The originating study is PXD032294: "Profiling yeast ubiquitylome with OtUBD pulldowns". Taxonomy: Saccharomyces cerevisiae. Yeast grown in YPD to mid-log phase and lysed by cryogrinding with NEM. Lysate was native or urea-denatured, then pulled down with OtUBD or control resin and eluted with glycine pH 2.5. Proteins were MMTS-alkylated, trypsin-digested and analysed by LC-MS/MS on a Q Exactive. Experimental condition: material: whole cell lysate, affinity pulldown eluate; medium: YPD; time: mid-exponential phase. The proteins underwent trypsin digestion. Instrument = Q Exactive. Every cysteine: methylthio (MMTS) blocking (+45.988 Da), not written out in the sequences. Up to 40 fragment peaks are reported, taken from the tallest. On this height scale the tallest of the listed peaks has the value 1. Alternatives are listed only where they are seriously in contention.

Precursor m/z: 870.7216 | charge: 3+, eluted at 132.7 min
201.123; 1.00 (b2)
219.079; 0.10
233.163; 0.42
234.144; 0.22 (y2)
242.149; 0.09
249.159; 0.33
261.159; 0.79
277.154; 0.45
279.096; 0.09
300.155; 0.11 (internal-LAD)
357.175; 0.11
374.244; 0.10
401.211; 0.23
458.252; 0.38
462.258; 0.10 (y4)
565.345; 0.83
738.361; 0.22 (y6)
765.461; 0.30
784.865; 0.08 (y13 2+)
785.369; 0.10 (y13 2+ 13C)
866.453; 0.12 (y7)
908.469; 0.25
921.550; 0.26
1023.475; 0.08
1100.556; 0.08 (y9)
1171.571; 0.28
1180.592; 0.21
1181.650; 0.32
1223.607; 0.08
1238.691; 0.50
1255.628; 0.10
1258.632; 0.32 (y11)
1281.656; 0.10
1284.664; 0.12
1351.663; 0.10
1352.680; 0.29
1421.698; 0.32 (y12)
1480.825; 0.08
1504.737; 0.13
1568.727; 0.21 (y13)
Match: SLADDYDYVM(ox)YGTAYKFEEVSK (90%)
Molecular formula: C118H168N24O41S
Mass error: -3.4 ppm
Share of listed intensity explained: 29%
Backbone bonds with an ion: 9 of 21
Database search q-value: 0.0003
Taxon: Saccharomyces cerevisiae
Residues whose order the peaks leave open: S1-L2, A3-V9, G12-T13, A14-Y15, F17-E18, E19-V20, S21-K22